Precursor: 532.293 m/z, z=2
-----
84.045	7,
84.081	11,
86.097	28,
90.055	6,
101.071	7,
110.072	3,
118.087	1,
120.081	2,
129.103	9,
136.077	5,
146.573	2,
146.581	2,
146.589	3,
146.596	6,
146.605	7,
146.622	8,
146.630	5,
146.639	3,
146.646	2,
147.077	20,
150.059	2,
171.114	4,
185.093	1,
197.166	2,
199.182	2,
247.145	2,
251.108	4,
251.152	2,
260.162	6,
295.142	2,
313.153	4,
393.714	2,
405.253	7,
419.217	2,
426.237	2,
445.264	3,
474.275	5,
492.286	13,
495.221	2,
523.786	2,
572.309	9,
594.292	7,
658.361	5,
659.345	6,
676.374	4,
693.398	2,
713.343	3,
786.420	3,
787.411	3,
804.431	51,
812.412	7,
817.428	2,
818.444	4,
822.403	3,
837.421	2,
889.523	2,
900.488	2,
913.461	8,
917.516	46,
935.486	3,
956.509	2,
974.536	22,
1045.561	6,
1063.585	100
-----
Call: KLYSPSQIGA
ID confidence: very high
Chemical formula: C48H78N12O15; Calculated monoisotopic mass: 1062.5710 Da; Bond coverage: 8 of 9; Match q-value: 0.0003; Protein: Stress-70 protein, mitochondrial (HSPA9, P38646); Location: 159-168; Protein's organism: Homo sapiens; Order not fixed by the main ion series: P5-S6
Assigned peaks: y1 90.055, y2 147.077, y3 260.162, y6 572.309, y7 659.345, y8 822.403, y9 935.486, b3 405.253, b4 492.286, b6 676.374, b7 804.431, b8 917.516, b9 974.536, b4-H2O 474.275, b6-H2O 658.361, b7-H2O 786.420, b7-NH3 787.411, b7-H2O++ 393.714, b8-NH3 900.488, a8 889.523, prec-NH3++ 523.786, prec 1063.585, internal IG 171.114, internal SP 185.093, internal PSQ-H2O 295.142, internal PSQ 313.153, internal PSQI 426.237, imm. Q-NH3 84.045, imm. K-NH3 84.081, imm. L/I 86.097, imm. Q 101.071, imm. Y 136.077

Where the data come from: The sample originates from Homo sapiens. Experimental condition: run type: fraction series; strain: SK-N-MC expressing HLA-A*02:01; material: cells; health: Ewing sarcoma; treatment: untreated; extract: HLA class I peptides (bb7.2 immunoprecipitation); fraction: 5. Data were acquired on peptides that had not been treated with a protease. Instrument: Orbitrap Fusion.